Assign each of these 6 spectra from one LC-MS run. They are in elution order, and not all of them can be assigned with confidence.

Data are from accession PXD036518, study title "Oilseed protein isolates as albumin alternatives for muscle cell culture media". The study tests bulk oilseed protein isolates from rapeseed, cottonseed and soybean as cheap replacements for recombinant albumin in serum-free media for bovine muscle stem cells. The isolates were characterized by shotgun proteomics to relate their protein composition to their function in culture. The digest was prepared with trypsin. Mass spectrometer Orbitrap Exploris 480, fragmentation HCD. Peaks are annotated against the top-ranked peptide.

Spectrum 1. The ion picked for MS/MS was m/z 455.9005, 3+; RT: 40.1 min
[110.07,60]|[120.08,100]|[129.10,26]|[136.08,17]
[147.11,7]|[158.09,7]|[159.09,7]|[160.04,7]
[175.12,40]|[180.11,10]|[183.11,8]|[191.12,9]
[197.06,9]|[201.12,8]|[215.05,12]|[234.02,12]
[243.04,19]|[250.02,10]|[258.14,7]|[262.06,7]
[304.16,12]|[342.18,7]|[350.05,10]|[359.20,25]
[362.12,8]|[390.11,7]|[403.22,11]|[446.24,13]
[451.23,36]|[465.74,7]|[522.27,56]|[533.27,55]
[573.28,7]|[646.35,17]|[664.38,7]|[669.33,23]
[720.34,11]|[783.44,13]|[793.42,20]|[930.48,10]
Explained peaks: 110.07 -> immonium H | 120.08 -> immonium F | 158.09 -> y1-NH3 | 175.12 -> y1 | 180.11 -> y3^2 | 183.11 -> int. IS-H2O | 201.12 -> int. IS | 342.18 -> y3-NH3 | 359.20 -> y3 | 446.24 -> y4 | 465.74 -> y8^2 | 533.27 -> y5 | 573.28 -> b6 | 646.35 -> y6 | 720.34 -> b7 | 793.42 -> y7 | 930.48 -> y8
Putative IDs:
* AN(-17.03)GPLHFISSPSR (0.70)
* another sequence or form (0.30)
Precursor neutral mass: 1364.680 Da

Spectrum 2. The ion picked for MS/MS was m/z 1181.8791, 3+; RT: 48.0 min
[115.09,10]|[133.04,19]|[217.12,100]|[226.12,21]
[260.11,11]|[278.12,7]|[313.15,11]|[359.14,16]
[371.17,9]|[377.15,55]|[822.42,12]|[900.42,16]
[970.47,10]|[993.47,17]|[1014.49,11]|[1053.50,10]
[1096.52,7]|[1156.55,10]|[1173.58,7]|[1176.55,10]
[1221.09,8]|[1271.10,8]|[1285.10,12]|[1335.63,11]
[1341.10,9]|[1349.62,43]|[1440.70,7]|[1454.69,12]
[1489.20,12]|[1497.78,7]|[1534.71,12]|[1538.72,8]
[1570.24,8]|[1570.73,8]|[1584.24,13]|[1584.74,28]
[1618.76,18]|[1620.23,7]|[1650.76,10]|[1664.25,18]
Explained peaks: 133.04 -> immonium C(cam) | 217.12 -> y2 | 226.12 -> b2 | 260.11 -> int. C(+57.02)V | 313.15 -> b3 | 359.14 -> y3-H2O | 371.17 -> int. PLC(+57.02) | 377.15 -> y3 | 822.42 -> b7 | 1156.55 -> b19^2 | 1285.10 -> b21^2 | 1341.10 -> b22-NH3^2 | 1349.62 -> b22^2 | 1454.69 -> b24^2 | 1534.71 -> b25^2 | 1584.24 -> b26^2 | 1584.74 -> b26^2 isotope | 1650.76 -> y27-H2O^2 | 1664.25 -> b27^2
Putative IDs:
* PQSPQQRPPLLQQC(+57.02)C(+57.02)NELHQEEPLC(+57.02)VC(+57.02)PT (0.90)
Modifications: carbamidomethylation on C14, carbamidomethylation on C15, carbamidomethylation on C25 and carbamidomethylation on C27; Elemental formula: C147H235N45O49S4; Precursor neutral mass: 3542.615 Da; Stretches of unproven order: P1-Q2, P4-R7, P8-H19, Q20-E21, P23-L24, P28-T29

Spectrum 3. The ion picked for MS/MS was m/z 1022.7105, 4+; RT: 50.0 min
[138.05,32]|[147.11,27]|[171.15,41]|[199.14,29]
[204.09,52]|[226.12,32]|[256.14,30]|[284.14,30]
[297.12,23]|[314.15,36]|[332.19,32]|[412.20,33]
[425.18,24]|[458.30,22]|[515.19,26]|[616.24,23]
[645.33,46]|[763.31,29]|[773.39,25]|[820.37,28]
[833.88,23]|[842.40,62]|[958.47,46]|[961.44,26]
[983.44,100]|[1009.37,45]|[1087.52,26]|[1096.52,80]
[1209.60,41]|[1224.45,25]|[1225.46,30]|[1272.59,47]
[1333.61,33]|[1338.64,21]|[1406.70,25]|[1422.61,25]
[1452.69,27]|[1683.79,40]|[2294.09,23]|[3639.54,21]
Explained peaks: 147.11 -> y1 | 171.15 -> a2 | 199.14 -> b2 | 314.15 -> int. QGQ | 332.19 -> y3 | 412.20 -> int. QPW | 515.19 -> int. PGC(+57.02)AE | 616.24 -> int. PGC(+57.02)AET | 645.33 -> y6 | 773.39 -> y7 | 833.88 -> y15-NH3^2 | 842.40 -> y15^2 | 958.47 -> y9 | 961.44 -> b9 | 1087.52 -> y10 | 1272.59 -> y12 | 1333.61 -> y24^2 | 1422.61 -> b13 | 1683.79 -> y15
Putative IDs:
* VVPGC(+57.02)AETFMDSQPMQGQQQGQPWQGQQ(+0.98)GQQGQQGQK (0.85)
* another sequence or form (0.15)
Modifications: carbamidomethylation on C5 and deamidation on Q28; Elemental formula: C169H259N53O60S3; Precursor neutral mass: 4086.813 Da; Stretches of unproven order: P3-F9, M10-Q13, P14-Q22, P23-Q25, G26-Q27, G29-Q30, G32-Q34, G35-Q36

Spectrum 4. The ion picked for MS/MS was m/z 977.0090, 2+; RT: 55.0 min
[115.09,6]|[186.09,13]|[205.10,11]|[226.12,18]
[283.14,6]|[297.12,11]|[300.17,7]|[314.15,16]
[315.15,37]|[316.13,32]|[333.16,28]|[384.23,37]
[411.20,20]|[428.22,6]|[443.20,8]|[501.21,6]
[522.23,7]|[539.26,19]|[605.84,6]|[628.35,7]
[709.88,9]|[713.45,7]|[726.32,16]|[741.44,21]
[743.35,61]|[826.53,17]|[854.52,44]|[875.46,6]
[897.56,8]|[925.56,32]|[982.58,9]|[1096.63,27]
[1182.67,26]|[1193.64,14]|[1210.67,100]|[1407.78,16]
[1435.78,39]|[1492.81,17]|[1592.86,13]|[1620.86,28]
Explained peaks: 186.09 -> int. QG | 205.10 -> y1 | 226.12 -> int. PQ | 283.14 -> int. PQG | 314.15 -> int. QGQ | 315.15 -> y2-H2O | 316.13 -> y2-NH3 | 333.16 -> y2 | 384.23 -> b3 | 411.20 -> int. PQGQ | 443.20 -> y3-H2O | 501.21 -> y4-NH3 | 539.26 -> int. PQGQQ | 605.84 -> b11^2 | 628.35 -> b5 | 709.88 -> b13-NH3^2 | 713.45 -> a6 | 726.32 -> y6-NH3 | 741.44 -> b6 | 743.35 -> y6 | 826.53 -> a7 | 854.52 -> b7 | 897.56 -> a8 | 925.56 -> b8 | 982.58 -> b9 | 1096.63 -> b10 | 1182.67 -> a11 | 1193.64 -> b11-NH3 | 1210.67 -> b11 | 1407.78 -> a13 | 1435.78 -> b13 | 1492.81 -> b14 | 1592.86 -> a15 | 1620.86 -> b15
Putative IDs:
* NLRPFLLAGNNPQGQQW (0.50)
* NLRPFLIAGNNPQGQQW (0.50)
The I/L forms fit the peaks equally well.
Precursor neutral mass: 1952.003 Da

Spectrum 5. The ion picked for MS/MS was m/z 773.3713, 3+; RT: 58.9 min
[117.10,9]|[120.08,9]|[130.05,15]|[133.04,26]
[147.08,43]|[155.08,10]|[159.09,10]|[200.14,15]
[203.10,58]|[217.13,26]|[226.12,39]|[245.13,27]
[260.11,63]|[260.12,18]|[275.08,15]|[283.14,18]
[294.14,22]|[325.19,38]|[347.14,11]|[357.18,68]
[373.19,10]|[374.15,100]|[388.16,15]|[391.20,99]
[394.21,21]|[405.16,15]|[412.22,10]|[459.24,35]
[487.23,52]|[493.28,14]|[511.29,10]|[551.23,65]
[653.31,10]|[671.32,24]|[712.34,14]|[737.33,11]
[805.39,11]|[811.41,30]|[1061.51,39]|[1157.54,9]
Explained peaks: 120.08 -> immonium F | 133.04 -> immonium C(cam) | 203.10 -> y2 | 260.11 -> b2 | 260.12 -> y3 | 325.19 -> int. NIP | 347.14 -> int. SVC(+57.02) | 357.18 -> y4 | 373.19 -> int. PFQ | 374.15 -> b3 | 388.16 -> int. C(+57.02)NI | 405.16 -> int. C(+57.02)PF | 412.22 -> int. PQVS | 459.24 -> a4 | 487.23 -> b4 | 511.29 -> int. PQVSV | 671.32 -> int. PQVSVC(+57.02) | 712.34 -> b6 | 805.39 -> int. PFQK(+72.02)TM | 811.41 -> b7 | 1157.54 -> b10
Putative IDs:
* VC(+57.02)NIPQVSVC(+57.02)PFQK(+72.02)TMPGPS (0.35)
* another sequence or form (0.65)
Precursor neutral mass: 2317.092 Da

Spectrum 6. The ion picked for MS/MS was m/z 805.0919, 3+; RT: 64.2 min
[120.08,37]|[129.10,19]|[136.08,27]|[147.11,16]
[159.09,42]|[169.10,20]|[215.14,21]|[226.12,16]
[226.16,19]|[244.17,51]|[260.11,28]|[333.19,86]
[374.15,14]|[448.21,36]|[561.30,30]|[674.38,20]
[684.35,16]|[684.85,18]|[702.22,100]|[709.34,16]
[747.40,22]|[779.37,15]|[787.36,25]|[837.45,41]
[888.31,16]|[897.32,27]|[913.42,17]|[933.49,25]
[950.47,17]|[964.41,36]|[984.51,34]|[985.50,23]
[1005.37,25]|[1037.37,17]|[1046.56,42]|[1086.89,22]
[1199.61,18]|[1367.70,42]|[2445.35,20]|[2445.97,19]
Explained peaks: 120.08 -> immonium F | 136.08 -> immonium Y | 159.09 -> immonium W | 169.10 -> int. PA | 226.12 -> int. PAG | 333.19 -> y3 | 448.21 -> y4 | 561.30 -> y5 | 674.38 -> y6 | 684.35 -> y13^2 | 684.85 -> y13^2 isotope | 747.40 -> b7 | 837.45 -> y7 | 933.49 -> b8 | 984.51 -> y8 | 1046.56 -> b9 | 1199.61 -> y11 | 1367.70 -> y13
Putative IDs:
* LKGGDIYWIPAGSAFYLLN(+0.98)TGR (0.90)
Modifications: deamidation on N19; Elemental formula: C114H169N27O31; Precursor neutral mass: 2412.254 Da; Stretches of unproven order: L1-Y7, P10-A11, G12-A14, T20-R22